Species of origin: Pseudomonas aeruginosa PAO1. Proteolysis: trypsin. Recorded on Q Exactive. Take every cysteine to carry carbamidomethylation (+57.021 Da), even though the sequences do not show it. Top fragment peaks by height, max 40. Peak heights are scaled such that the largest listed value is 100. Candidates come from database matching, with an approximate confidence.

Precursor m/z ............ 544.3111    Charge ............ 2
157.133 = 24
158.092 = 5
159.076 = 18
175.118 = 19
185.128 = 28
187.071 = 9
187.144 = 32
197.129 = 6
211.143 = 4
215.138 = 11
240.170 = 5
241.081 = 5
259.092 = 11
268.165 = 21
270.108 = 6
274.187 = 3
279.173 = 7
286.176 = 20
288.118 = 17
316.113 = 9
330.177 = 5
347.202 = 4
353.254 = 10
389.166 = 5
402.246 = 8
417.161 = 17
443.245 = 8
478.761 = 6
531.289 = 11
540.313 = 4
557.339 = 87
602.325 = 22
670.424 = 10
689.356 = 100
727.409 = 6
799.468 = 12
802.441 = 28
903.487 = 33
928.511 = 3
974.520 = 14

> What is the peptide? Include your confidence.
LATLSAEQVR [confident, 99%]

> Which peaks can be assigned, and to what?
157.133 = a(2) | 158.092 = y(1)-NH3 | 175.118 = y(1) | 185.128 = b(2) | 187.144 = internal TL-CO | 197.129 = internal TL-H2O | 215.138 = internal TL | 268.165 = b(3)-H2O | 274.187 = y(2) | 286.176 = b(3) | 402.246 = y(3) | 443.245 = y(8)-H2O 2+ | 478.761 = y(9)-H2O 2+ | 531.289 = y(4) | 602.325 = y(5) | 689.356 = y(6) | 802.441 = y(7) | 903.487 = y(8) | 974.520 = y(9)
Probably co-isolated: TGEEIPITAR/2 at m/z 543.79, with 159.076 = b(2) | 288.118 = b(3) | 347.202 = y(3) | 417.161 = b(4) | 557.339 = y(5) | 670.424 = y(6) | 799.468 = y(7) | 928.511 = y(8)